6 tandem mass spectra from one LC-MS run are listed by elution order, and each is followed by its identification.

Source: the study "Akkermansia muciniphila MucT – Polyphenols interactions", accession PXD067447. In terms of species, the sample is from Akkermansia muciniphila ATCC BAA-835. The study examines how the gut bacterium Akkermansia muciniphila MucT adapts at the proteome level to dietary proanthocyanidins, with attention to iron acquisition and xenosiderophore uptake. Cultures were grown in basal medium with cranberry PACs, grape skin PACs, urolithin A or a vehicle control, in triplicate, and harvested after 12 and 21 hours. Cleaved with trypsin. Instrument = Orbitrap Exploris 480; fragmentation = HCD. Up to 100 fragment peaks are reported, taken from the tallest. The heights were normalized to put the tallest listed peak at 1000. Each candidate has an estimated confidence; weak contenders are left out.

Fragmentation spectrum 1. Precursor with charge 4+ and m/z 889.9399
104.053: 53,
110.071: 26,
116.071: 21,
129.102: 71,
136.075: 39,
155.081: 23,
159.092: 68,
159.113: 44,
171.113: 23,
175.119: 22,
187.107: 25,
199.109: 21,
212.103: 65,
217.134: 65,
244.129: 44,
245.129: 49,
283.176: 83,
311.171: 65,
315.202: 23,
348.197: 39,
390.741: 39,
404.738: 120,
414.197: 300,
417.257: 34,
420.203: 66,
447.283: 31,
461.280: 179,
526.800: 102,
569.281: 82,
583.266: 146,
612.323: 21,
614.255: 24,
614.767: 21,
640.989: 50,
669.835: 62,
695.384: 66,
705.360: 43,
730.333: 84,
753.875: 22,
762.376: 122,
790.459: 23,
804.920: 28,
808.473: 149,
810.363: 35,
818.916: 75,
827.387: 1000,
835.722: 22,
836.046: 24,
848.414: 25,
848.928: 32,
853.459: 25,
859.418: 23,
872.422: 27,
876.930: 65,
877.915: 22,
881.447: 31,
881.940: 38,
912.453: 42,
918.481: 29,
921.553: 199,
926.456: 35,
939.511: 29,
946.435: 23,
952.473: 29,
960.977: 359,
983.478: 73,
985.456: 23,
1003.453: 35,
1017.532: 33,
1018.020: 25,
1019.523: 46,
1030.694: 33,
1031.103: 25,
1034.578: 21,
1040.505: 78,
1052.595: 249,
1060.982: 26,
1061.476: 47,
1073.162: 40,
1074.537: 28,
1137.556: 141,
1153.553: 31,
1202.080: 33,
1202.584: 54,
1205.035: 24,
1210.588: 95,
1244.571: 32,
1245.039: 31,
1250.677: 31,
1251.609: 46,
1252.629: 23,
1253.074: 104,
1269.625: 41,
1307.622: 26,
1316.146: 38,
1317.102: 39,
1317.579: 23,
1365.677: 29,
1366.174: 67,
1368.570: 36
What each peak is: 175.12 = y1 +R, 420.20 = y4 +GMG, 583.27 = y5 +Y, 730.33 = y6 +F, 827.39 = y7 +P, 414.20 = y7^2+, 926.46 = y8 +V, 983.48 = y9 +G, 1040.51 = y10 +G, 1137.56 = y11 +P, 569.28 = y11^2+, 1251.61 = y12 +N, 946.44 = y18^2+, 1060.98 = y20^2+ +ND, 1253.07 = y23^2+ +PTW, 835.72 = y23^3+, 695.38 = b6, 348.20 = b6^2+, 808.47 = b7 +I, 404.74 = b7^2+, 921.55 = b8 +I, 461.28 = b8^2+, 1052.60 = b9 +M, 526.80 = b9^2+, 1250.68 = b11 +PT, 1153.55 = b20^2+, 1210.59 = b21^2+ +N, 1316.15 = b24^2+ +PGG, 1365.68 = b25^2+ +V, 810.36 = y7-17, 1244.57 = y23-17^2+, 199.11 = b2-17, 790.46 = b7-18, 1034.58 = b9-18, 1202.08 = b21-17^2+, 1307.62 = b24-17^2+, 155.08 = internal GP, 212.10 = internal NP, 217.13 = internal PF-28, 245.13 = internal PF, 311.17 = internal PGGV, 614.26 = internal PTWND, 104.05 = immonium M, 110.07 = immonium H, 136.08 = immonium Y, 159.09 = immonium W, 1061.48 = y20^2+ M+1, 1202.58 = b21-17^2+ M+1, 1366.17 = b25^2+ M+1
Proposed sequence: KSQHTLIIMPTWNDEKNGPDNPGGVPFYGMGR (probable)
Formula: C157H238N44O47S2
Matched intensity: 67%
Residues the ladder does not order: K1-L6, P10-T11, N13-D14, E15-D20, G29-G31
Likely co-fragmented peptide: NDKRPEILGAEDANLPAGPDTISYTSWLDNRK, 4+, precursor 889.95. Ions: 417.26 = y3, 853.46 = b7, 918.48 = y7, 1019.52 = y8, 1269.63 = y10

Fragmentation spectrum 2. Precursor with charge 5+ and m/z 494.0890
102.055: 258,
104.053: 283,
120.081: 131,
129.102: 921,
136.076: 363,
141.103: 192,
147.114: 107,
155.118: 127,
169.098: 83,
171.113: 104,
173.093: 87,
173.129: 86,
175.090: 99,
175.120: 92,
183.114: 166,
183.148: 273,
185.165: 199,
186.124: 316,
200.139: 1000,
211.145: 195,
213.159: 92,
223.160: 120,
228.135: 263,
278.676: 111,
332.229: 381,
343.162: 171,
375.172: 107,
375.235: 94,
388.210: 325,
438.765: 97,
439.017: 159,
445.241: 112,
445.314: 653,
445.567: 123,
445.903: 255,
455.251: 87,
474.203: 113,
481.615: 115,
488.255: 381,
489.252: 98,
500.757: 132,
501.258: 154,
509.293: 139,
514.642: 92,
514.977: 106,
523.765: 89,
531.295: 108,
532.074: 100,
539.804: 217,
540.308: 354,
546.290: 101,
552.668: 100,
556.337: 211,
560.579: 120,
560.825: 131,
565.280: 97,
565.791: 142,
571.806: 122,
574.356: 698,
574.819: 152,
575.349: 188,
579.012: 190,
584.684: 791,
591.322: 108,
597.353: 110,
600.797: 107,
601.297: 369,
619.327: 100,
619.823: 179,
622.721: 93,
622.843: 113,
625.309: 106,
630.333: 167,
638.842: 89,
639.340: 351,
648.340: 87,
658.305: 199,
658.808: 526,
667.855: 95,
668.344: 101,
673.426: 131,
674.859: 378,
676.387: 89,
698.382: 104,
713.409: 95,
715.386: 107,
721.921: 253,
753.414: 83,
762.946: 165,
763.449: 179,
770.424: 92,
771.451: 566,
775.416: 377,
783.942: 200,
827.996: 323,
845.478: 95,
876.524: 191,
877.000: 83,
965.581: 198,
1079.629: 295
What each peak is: 147.11 = y1 +K, 332.23 = y3 +GK, 445.31 = y4 +I, 223.16 = y4^2+, 574.36 = y5 +E, 673.43 = y6 +V, 721.92 = y13^2+, 481.62 = y13^3+, 771.45 = y14^2+ +V, 514.64 = y14^3+, 828.00 = y15^2+ +L, 876.52 = y16^2+ +P, 584.68 = y16^3+, 228.14 = b2 +NI, 343.16 = b3 +D, 474.20 = b4 +M, 715.39 = b6 +KI, 129.10 = y1-18, 278.68 = y5-18^2+, 713.41 = y13-17^2+, 762.95 = y14-17^2+, 200.14 = a2, 375.17 = internal DMK, 488.26 = internal IDMK, 102.06 = immonium E, 104.05 = immonium M, 514.98 = y14^3+ M+1, 763.45 = y14-17^2+ M+1
Proposed sequence: NIDMKIPLVVRLEGTNVEIGKK (secure)
Formula: C109H192N30O32S
Matched intensity: 43%
Residues the ladder does not order: N1-I2, K5-I6, V10-N16, G20-K21

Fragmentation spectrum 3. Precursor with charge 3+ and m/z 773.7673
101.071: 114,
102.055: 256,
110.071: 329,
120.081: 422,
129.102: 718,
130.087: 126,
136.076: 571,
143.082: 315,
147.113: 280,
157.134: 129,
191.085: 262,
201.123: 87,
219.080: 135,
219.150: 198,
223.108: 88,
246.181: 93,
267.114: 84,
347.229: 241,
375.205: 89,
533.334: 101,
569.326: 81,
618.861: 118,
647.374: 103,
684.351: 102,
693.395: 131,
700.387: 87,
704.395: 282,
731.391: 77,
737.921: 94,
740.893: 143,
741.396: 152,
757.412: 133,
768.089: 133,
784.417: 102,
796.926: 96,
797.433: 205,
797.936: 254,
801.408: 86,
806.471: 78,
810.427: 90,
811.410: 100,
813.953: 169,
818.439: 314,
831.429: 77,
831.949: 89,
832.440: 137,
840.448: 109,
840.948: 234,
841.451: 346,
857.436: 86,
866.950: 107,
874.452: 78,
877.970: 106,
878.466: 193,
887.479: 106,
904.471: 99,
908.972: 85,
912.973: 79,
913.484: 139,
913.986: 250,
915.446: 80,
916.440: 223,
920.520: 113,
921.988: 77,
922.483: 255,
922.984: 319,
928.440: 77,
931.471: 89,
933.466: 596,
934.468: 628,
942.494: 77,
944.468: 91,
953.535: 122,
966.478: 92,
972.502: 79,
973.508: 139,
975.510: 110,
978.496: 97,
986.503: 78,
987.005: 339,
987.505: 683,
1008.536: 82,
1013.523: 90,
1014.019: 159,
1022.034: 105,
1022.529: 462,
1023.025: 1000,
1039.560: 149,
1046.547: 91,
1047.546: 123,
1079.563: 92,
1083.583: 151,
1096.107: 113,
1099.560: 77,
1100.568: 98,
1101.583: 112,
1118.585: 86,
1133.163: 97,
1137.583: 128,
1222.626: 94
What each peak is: 147.11 = y1 +K, 693.40 = y6, 806.47 = y7 +L, 920.52 = y8 +N, 1083.58 = y9 +Y, 953.54 = y17^2+, 1039.56 = y19^2+ +GD, 1096.11 = y20^2+ +L, 569.33 = b11^2+, 618.86 = b12^2+ +V, 700.39 = b13^2+ +Y, 757.41 = b14^2+ +N, 813.95 = b15^2+ +L, 887.48 = b16^2+ +F, 129.10 = y1-18, 130.09 = y1-17, 768.09 = p-17^3+, 102.06 = immonium E, 120.08 = immonium F, 136.08 = immonium Y
Proposed sequence: KLGDKRPAAEAVYNLFINATK (secure)
Formula: C105H171N29O30
Matched intensity: 23%
Residues the ladder does not order: G3-D4, K5-A11, I17-T20
Likely co-fragmented peptide: SMANGLRELKHELLSYEAIDNGNSVTVK, 4+, precursor 772.90. Ions: 219.08 = b2, 246.18 = y2, 347.23 = y3, 533.33 = y5, 647.37 = y6, 704.40 = y7, 818.44 = y8, 933.47 = y9, 972.50 = b9, 1046.55 = y10

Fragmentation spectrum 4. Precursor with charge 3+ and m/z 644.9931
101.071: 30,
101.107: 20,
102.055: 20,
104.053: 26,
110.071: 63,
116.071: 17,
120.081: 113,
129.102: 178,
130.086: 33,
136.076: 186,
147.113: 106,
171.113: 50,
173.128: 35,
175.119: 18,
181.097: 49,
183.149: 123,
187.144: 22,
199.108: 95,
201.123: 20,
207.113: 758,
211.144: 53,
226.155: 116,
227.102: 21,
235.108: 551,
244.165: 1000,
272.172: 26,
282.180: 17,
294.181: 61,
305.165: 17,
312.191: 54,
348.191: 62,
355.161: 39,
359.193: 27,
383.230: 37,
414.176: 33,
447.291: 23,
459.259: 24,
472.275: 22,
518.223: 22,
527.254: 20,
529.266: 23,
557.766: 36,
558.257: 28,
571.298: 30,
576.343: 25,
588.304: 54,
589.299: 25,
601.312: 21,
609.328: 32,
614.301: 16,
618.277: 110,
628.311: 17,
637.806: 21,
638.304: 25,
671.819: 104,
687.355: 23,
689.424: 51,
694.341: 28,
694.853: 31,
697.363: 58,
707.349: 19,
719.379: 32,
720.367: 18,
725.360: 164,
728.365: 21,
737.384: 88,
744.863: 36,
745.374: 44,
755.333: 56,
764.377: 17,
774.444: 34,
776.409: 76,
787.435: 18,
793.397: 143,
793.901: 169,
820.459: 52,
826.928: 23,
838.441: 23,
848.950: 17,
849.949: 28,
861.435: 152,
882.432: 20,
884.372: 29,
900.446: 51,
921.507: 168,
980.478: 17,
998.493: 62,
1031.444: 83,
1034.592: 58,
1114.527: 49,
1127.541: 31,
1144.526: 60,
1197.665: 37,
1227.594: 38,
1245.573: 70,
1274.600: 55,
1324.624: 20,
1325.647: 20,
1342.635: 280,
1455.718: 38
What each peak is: 147.11 = y1 +K, 244.17 = y2 +P, 359.19 = y3 +D, 472.28 = y4 +I, 601.31 = y5 +E, 764.38 = y6 +Y, 861.44 = y7 +P, 998.49 = y8 +H, 1127.54 = y9 +E, 1274.60 = y10 +F, 637.81 = y10^2+, 694.34 = y11^2+ +I, 744.86 = y12^2+ +T, 793.40 = y13^2+ +P, 529.27 = y13^3+, 849.95 = y14^2+ +L, 235.11 = b2 +SF, 348.19 = b3 +L, 129.10 = y1-18, 130.09 = y1-17, 226.16 = y2-18, 980.48 = y8-18, 207.11 = a2, 171.11 = internal PT-28, 181.10 = internal PT-18, 199.11 = internal PT, 294.18 = internal LPT-18, 312.19 = internal LPT, 414.18 = internal FEH, 459.26 = internal FLPT, 588.30 = internal PTIFE, 618.28 = internal PYEID, 725.36 = internal PTIFEH, 101.11 = immonium K, 102.06 = immonium E, 110.07 = immonium H, 120.08 = immonium F, 136.08 = immonium Y, 638.30 = y10^2+ M+1, 793.90 = y13^2+ M+1
Proposed sequence: SFLPTIFEHPYEIDPK (probable)
Formula: C93H133N19O26
Matched intensity: 65%
Residues the ladder does not order: S1-F2
Likely co-fragmented peptide: PIATPEQYITMLETAKK, 3+, precursor 645.35. Ions: 211.14 = b2, 282.18 = b3, 383.23 = b4, 447.29 = y4, 609.33 = b6, 737.38 = b7, 820.46 = y7, 900.45 = b8, 921.51 = y8, 1034.59 = y9

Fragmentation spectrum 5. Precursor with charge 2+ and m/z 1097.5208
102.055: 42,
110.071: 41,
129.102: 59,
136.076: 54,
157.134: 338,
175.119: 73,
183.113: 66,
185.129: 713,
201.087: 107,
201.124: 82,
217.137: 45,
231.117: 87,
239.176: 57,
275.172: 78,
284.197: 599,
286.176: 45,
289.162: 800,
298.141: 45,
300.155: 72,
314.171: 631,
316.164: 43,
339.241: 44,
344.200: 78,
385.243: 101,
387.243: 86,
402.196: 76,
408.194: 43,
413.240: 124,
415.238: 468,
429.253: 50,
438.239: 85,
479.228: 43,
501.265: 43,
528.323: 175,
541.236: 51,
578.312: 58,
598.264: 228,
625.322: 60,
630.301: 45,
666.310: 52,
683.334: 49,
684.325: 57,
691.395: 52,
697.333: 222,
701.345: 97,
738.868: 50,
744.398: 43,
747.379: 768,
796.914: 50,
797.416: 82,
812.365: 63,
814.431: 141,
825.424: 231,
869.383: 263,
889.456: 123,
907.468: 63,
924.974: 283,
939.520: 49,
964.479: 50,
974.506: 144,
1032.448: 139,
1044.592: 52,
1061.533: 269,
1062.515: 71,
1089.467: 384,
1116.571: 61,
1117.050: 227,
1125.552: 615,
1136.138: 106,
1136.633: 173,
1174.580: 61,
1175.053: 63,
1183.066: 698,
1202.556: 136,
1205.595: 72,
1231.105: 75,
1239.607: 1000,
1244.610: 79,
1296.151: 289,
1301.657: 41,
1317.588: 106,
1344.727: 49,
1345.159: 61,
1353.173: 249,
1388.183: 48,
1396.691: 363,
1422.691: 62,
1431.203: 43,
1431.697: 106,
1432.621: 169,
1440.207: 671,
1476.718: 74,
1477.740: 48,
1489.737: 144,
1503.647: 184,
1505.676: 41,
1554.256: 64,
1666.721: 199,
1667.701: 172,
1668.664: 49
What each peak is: 275.17 = y3 +GAK, 438.24 = y4 +Y, 598.26 = y6 +GC, 697.33 = y7 +V, 812.37 = y8 +D, 869.38 = y9 +G, 1032.45 = y10 +Y, 1089.47 = y11 +G, 1202.56 = y12 +L, 1317.59 = y13 +D, 1432.62 = y14 +D, 1503.65 = y15 +A, 1666.72 = y16 +Y, 185.13 = b2 +AI, 284.20 = b3 +V, 415.24 = b4 +M, 528.32 = b5 +I, 691.40 = b6 +Y, 129.10 = y1-18, 201.12 = y2-17, 157.13 = a2, 387.24 = a4, 344.20 = internal IVM, 408.19 = internal MIY, 136.08 = immonium Y
Proposed sequence: AIVMIYADDLGYGDVGCYGAK (secure)
Formula: C98H148N22O31S2
Matched intensity: 31%
Residues the ladder does not order: A1-I2, G16-C17, G19-K21

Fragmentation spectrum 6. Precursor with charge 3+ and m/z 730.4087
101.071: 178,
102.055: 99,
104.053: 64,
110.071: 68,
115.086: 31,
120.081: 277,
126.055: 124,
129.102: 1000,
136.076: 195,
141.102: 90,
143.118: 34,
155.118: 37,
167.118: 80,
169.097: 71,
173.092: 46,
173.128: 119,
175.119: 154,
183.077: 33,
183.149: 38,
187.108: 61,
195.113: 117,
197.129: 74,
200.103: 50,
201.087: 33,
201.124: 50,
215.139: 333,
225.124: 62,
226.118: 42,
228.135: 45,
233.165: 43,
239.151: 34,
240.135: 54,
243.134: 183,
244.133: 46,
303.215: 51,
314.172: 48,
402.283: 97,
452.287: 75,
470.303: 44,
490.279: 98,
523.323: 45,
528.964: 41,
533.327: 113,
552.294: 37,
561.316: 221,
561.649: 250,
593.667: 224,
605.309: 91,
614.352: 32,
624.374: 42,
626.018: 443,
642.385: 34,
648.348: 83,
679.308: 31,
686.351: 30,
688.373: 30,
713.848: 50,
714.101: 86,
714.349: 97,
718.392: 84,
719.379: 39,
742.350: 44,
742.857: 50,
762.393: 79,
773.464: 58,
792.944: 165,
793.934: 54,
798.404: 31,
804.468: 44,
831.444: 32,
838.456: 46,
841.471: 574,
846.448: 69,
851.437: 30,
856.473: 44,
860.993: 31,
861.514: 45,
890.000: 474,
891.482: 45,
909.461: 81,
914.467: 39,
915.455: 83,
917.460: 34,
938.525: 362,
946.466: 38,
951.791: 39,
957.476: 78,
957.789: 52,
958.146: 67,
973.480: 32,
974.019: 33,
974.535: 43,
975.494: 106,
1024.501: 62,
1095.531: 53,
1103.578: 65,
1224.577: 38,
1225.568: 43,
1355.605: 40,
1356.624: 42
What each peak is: 175.12 = y1 +R, 490.28 = y4 +IMA, 605.31 = y5 +D, 718.39 = y6 +I, 846.45 = y7 +Q, 975.49 = y8 +E, 1103.58 = y9 +K, 552.29 = y9^2+, 841.47 = y15^2+, 890.00 = y16^2+ +P, 938.53 = y17^2+ +P, 626.02 = y17^3+, 243.13 = b2 +EL, 314.17 = b3 +A, 792.94 = b15^2+, 957.48 = y8-18, 225.12 = b2-18, 102.06 = a1, 215.14 = a2, 101.07 = immonium Q, 104.05 = immonium M
Proposed sequence: ELAPPPPLSAIKEQIDIMAR (secure)
Formula: C98H165N25O29S
Matched intensity: 38%
Residues the ladder does not order: E1-L2, P6-I11, I17-A19